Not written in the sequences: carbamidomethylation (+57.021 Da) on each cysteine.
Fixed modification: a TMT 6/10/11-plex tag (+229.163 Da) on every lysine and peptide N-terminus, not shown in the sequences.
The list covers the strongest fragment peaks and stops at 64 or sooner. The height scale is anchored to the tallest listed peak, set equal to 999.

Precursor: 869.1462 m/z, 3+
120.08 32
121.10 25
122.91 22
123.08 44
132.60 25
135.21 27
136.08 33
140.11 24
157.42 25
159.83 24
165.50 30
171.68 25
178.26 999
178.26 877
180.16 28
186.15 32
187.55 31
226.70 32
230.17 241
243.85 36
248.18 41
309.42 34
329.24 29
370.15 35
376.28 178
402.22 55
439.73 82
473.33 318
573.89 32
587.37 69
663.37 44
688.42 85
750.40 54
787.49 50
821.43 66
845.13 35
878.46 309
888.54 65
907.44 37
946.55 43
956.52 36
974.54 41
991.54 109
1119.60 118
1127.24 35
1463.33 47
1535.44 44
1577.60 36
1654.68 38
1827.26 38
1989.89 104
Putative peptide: NFTASAGIQVVGDDLTVTNPK
Conf.: 99%
Could also be: n/a
Chemical formula: C109[13C]8H191N27[15N]2O37; Monoisotopic mass: 2604.4165 Da; Mass error: +0.1 ppm; Matched intensity: 35%
Explained peaks:
m/z 120.08: imm. F
m/z 230.17: whole tag
m/z 376.28: y1
m/z 473.33: y2
m/z 587.37: y3
m/z 663.37: b4
m/z 688.42: y4
m/z 750.40: b5
m/z 787.49: y5
m/z 821.43: b6
m/z 878.46: b7
m/z 888.54: y6
m/z 991.54: b8
m/z 1119.60: b9

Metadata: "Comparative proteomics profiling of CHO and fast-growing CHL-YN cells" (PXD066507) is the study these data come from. organism=Cricetulus griseus. Experimental condition: tmt channels: CHO-K1-IgG cells, CHL-YN-IgG cells, lung tissue (triplicates); fraction: 12. The proteins underwent trypsin digestion. Instrument and fragmentation method: Orbitrap Fusion Lumos, HCD.